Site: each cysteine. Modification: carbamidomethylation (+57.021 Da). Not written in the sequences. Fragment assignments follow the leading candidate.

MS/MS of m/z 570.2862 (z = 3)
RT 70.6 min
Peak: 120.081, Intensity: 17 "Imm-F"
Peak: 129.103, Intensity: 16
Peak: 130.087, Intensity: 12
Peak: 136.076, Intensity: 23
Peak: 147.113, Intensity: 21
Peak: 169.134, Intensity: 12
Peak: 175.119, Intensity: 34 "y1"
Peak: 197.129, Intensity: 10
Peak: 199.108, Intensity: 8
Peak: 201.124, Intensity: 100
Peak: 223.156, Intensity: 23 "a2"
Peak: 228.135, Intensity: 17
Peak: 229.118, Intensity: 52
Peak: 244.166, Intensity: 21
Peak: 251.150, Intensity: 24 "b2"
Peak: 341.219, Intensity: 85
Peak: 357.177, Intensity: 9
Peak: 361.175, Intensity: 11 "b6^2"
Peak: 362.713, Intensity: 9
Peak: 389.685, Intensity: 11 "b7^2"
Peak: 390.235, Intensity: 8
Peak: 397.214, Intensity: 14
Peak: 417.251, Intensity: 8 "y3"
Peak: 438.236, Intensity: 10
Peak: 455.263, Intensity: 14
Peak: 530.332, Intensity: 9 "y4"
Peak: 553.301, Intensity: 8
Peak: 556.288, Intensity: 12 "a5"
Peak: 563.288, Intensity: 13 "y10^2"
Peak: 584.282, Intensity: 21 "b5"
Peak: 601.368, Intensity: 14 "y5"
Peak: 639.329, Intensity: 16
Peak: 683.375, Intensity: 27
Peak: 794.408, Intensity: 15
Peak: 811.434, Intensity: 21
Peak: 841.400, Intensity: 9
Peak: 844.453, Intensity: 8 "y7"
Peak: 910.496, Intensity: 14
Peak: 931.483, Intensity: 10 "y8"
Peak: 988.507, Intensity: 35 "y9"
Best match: HLDAFHGSNEAILER
Est. probability: 99%
Also possible: none found
PTMs: none
Molecular formula: C74H113N23O24
Calculated monoisotopic mass: 1707.8329 Da
Precursor error: +2.3 ppm
Intensity explained: 31%
Cleavages seen: 9 of 14
From protein: DUF155 domain-containing protein (CELE_ZK1010.2, G5EEZ0)
Position in protein: 192-206
Precursor neutral mass: 1707.837 Da
Residues the ladder does not order: H1-L2, D3-F5, N9-E10, L13-E14

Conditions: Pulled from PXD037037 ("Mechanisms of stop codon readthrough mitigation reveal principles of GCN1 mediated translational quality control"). The study covers Caenorhabditis elegans and Homo sapiens. Peptides were produced with trypsin as the protease. Precursors were fragmented using HCD; instrument: Q Exactive HF.